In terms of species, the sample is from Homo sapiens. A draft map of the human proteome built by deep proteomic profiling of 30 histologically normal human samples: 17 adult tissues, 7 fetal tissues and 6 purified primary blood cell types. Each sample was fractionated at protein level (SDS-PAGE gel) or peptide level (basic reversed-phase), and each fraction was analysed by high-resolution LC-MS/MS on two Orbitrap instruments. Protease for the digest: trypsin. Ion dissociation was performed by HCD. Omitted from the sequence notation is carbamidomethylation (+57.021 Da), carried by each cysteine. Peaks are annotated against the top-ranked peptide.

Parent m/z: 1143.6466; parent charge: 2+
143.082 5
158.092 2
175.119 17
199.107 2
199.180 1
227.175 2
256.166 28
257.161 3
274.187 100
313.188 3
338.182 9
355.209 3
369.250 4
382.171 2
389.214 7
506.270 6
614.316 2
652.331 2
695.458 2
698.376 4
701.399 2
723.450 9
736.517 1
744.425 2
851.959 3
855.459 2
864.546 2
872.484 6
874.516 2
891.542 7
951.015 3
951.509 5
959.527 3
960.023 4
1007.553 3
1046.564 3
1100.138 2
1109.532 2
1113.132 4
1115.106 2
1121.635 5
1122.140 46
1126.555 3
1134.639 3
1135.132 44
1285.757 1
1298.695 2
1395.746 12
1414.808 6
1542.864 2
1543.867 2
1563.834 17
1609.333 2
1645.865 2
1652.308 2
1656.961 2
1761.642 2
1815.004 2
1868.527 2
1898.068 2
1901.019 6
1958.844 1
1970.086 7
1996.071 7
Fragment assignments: y_2+ = 274.187, parent-NH3++ = 1135.132, b_2+ = 256.166, y_14+ = 1563.834, y_1+ = 175.119, y_12+ = 1395.746, b_6+ = 723.450, y_3+ = 389.214, b_18-NH3+ = 1996.071, b_8+ = 891.542, y_7+ = 872.484, y_17-NH3+ = 1901.019, b_13+ = 1414.808, b_1+ = 143.082, y_17-NH3++ M+1 = 951.509, b_3+ = 369.250, y_17++ M+1 = 960.023, y_12++ = 698.376, parent-H2O++ = 1134.639, y_17-NH3++ = 951.015, y_2-NH3+ = 257.161, PTR internal = 355.209, y_17++ = 959.527, y_18-NH3++ = 1007.553, y_15-NH3++ = 851.959, b_14+ M+1 = 1543.867, b_14+ = 1542.864, PT internal = 199.107, y_1-NH3+ = 158.092, b_8-NH3+ = 874.516, y_5-NH3+ = 614.316, PPTVEQ internal = 652.331, y_11+ = 1298.695, b_17+ = 1898.068, a_6+ = 695.458, LL internal = 227.175, y_7-NH3+ = 855.459, y_6+ = 744.425, b_12+ = 1285.757, LL-CO internal = 199.180
Likeliest peptide: (carb)-VLLPTRPAPPTVEQILEDVR
Chance of being right: 99%
PTMs: carbamylation on the N-terminus; Chemical formula: C102H172N28O31; Monoisotopic mass: 2285.2743 Da; Bonds covered: 12 of 19; Protein: UPF0449 protein C19orf25 (C19orf25, Q9UFG5); Protein positions: 9-28